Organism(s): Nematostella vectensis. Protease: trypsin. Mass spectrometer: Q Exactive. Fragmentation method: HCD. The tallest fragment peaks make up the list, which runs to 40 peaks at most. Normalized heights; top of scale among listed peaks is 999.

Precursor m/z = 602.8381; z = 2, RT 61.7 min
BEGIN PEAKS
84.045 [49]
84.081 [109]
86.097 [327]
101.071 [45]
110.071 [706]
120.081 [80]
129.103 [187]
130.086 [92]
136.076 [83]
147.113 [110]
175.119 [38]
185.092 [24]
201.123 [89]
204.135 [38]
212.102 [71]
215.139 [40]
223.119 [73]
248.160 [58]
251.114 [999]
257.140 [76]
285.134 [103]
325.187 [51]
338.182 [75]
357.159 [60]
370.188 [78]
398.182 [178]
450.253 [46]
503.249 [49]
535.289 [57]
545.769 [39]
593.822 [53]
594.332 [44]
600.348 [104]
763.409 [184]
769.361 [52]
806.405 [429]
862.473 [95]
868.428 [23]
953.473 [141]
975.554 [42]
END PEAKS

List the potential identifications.
QTIVYSAPAVR
Confidence in the match: 0.99

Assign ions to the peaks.
84.045 imm(Q-NH3), 86.097 imm(L/I), 101.071 a(1), 136.076 imm(Y), 175.119 y(1), 212.102 b(2)-H2O, 325.187 b(3)-H2O, 593.822 precursor-H2O++, 594.332 precursor-NH3++, 600.348 y(6), 763.409 b(7), 862.473 y(8), 975.554 y(9)